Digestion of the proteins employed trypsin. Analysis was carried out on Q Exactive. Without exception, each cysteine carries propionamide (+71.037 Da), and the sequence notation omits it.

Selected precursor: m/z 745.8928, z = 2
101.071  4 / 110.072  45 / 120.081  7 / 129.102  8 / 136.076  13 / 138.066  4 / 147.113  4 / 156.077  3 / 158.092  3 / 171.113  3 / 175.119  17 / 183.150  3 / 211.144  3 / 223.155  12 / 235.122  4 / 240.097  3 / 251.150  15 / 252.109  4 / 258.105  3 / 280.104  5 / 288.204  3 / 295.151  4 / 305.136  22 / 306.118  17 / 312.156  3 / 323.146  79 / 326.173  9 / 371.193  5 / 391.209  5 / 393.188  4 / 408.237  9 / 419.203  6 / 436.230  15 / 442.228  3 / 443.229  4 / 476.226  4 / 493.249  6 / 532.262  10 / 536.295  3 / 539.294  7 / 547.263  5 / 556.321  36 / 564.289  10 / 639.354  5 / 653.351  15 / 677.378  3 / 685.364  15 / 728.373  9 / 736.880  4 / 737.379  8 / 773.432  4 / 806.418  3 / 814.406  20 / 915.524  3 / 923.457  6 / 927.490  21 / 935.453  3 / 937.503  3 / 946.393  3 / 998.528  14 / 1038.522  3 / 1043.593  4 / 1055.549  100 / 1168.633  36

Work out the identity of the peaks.
y1+ = 175.119, y2+ = 288.204, y5+ = 556.321, y6+ = 685.364, y7+ = 814.406, y8+ = 927.490, y9+ = 998.528, y10+ = 1055.549, y11+ = 1168.633, y12++ = 653.351, b3+ = 323.146, b4+ = 436.230, b5+ = 493.249, b6+ = 564.289, b7+ = 677.378, b8+ = 806.418, b9+ = 935.453, y5-NH3+ = 539.294, y10-NH3+ = 1038.522, b3-H2O+ = 305.136, b3-NH3+ = 306.118, b4-NH3+ = 419.203, b5-NH3+ = 476.226, b6-NH3+ = 547.263, a2+ = 158.092, a3+ = 295.151, a4+ = 408.237, a6+ = 536.295, precursor-H2O++ = 736.880, precursor-NH3++ = 737.379, int LG = 171.113, int HL-CO = 223.155, int HL = 251.150, int NH = 252.109, int GAIE = 371.193, immonium H = 110.072

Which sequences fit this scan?
ANHLGAIEEPGNLR - almost certain, 99%

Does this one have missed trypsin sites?
None were missed.

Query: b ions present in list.
b3, b4, b5, b6, b7, b8 and b9.